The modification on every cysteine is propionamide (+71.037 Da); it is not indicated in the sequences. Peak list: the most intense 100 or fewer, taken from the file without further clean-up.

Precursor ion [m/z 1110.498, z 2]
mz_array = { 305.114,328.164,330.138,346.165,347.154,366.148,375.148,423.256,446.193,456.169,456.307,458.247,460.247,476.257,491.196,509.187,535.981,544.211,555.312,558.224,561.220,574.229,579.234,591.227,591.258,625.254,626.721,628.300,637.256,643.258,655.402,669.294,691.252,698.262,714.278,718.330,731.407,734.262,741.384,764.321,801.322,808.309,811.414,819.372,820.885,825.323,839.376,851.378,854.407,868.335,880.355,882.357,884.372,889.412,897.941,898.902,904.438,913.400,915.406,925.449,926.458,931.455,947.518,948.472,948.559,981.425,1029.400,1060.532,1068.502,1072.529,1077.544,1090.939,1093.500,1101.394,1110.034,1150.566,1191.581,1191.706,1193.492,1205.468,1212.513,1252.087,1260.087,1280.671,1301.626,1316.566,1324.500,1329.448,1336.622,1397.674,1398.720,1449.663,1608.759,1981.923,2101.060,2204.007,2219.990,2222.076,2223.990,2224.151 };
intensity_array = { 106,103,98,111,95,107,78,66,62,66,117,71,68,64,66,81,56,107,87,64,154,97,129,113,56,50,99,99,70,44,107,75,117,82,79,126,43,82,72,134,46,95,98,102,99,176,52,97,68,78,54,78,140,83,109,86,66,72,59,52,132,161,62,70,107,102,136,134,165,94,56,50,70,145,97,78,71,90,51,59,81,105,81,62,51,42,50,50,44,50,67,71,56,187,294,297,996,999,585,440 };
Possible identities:
* SDTAADTYGFSLSSVEEDGIR [0.90]
Theoretical neutral mass: 2218.9866 Da
Matched intensity: 18%
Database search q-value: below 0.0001
From protein: Rho guanine nucleotide exchange factor TIAM1 (TIAM1, Q13009)
Observed mass: 2218.981 Da
Residues whose order the peaks leave open: S1-A4, T7-Y8, S11-S13, S14-V15, D18-R21
Explained peaks: 460.247 = y_4, 718.330 = y_6, 904.438 = y_8, 1191.581 = y_11, 375.148 = b_4, 446.193 = b_5, 561.220 = b_6, 825.323 = b_8, 882.357 = b_9, 1029.400 = b_10, 1316.566 = b_13, 347.154 = a_4, 2219.990 = prec

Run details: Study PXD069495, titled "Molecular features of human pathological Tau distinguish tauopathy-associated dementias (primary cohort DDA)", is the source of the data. The sample derives from Homo sapiens. The sample: material: cerebral cortex; clinical group: chronic traumatic encephalopathy; extract: sarkosyl-insoluble fraction. Digested with trypsin. Recorded on timsTOF Pro.